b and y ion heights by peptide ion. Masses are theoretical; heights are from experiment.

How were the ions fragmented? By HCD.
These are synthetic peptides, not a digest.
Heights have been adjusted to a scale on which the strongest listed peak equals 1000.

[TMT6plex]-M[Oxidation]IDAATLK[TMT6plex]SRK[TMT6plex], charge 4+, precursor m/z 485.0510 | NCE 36
376.276;83 [y1+]
444.962;1000 [y8+++]
520.999;167 [y10+++]
605.317;83 [b3+]

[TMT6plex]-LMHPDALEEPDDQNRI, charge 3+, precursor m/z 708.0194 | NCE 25
288.203;10 [y2+]
306.180;20 [b3++]
402.246;20 [y3+]
412.220;320 [b5++]
429.209;260 [y7++]
447.739;530 [b6++]
474.295;50 [b2+]
493.731;20 [y8++]
504.281;420 [b7++]
530.305;90 [y4+]
568.802;670 [b8++]
611.354;420 [b3+]
614.794;10 [y10++]
633.323;1000 [b9++]
645.331;80 [y5+]
681.850;30 [b10++]
739.363;60 [b11++]
756.352;310 [y13++]
760.358;30 [y6+]
796.877;50 [b12++]
823.433;10 [b5+]
857.411;590 [y7+]
860.906;10 [b13++]
894.471;20 [b6+]
986.454;190 [y8+]
1007.555;20 [b7+]
1115.496;160 [y9+]
1136.597;20 [b8+]
1228.580;40 [y10+]
1265.640;40 [b9+]
1299.618;40 [y11+]

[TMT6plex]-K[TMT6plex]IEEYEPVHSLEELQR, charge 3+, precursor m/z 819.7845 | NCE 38
175.119;680 [y1+]
294.218;140 [b1++]
303.178;60 [y2+]
350.760;70 [b2++]
415.281;380 [b3++]
416.262;230 [y3+]
479.802;860 [b4++]
506.265;430 [y8++]
545.304;240 [y4+]
561.334;400 [b5++]
587.428;300 [b1+]
604.325;90 [y10++]
625.855;1000 [b6++]
674.382;720 [b7++]
700.512;70 [b2+]
723.916;390 [b8++]
787.431;460 [y6+]
829.555;180 [b3+]
874.463;940 [y7+]
958.597;340 [b4+]
1011.522;580 [y8+]
1021.546;200 [b13++]
1110.590;170 [y9+]
1121.661;180 [b5+]
1142.117;70 [b15++]
1207.643;590 [y10+]
1250.703;320 [b6+]
1336.686;50 [y11+]
1347.756;70 [b7+]
1446.824;100 [b8+]

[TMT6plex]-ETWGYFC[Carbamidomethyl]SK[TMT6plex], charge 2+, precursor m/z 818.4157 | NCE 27
359.213;1000 [b1+]
376.276;400 [y1+]
460.260;790 [b2+]
463.308;330 [y2+]
623.338;500 [y3+]
646.340;520 [b3+]
703.361;390 [b4+]
770.407;670 [y4+]
866.425;520 [b5+]
933.470;300 [y5+]
990.492;750 [y6+]
1013.493;250 [b6+]
1173.524;80 [b7+]
1176.571;350 [y7+]
1277.619;430 [y8+]

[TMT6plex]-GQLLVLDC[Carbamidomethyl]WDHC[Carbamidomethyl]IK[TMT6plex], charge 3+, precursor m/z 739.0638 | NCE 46
287.192;160 [b1+]
376.276;490 [y1+]
393.728;30 [y4++]
415.250;730 [b2+]
489.360;350 [y2+]
528.334;1000 [b3+]
641.418;950 [b4+]
649.390;410 [y3+]
740.487;380 [b5+]
786.449;120 [y4+]
853.571;70 [b6+]
901.476;40 [y5+]
968.598;160 [b7+]
1128.628;10 [b8+]
1429.735;20 [b10+]

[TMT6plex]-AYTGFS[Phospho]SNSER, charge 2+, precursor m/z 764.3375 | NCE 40
175.119;1000 [y1+]
301.207;710 [b1+]
304.162;110 [y2+]
391.194;110 [y3+]
464.271;420 [b2+]
505.237;40 [y4+]
565.318;250 [b3+]
592.269;160 [y5+]
622.340;450 [b4+]
769.408;120 [b5+]

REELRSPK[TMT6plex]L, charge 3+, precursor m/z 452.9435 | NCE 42
132.102;270 [y1+]
286.151;270 [b2+]
293.710;120 [y3++]
342.693;600 [b5++]
415.194;1000 [b3+]
434.735;100 [b7++]
471.819;370 [y6++]
489.360;440 [y2+]
528.278;460 [b4+]
586.413;570 [y3+]
600.861;490 [y8++]
673.445;270 [y4+]
868.464;180 [b7+]

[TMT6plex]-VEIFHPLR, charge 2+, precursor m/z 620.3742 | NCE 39
175.119;1000 [y1+]
288.203;30 [y2+]
329.239;330 [b1+]
385.256;340 [y3+]
428.250;250 [b5++]
458.281;580 [b2+]
476.776;70 [b6++]
522.315;160 [y4+]
533.318;70 [b7++]
571.365;520 [b3+]
669.383;130 [y5+]
718.434;790 [b4+]
782.467;210 [y6+]
855.493;350 [b5+]
911.510;280 [y7+]
952.545;40 [b6+]
1065.629;120 [b7+]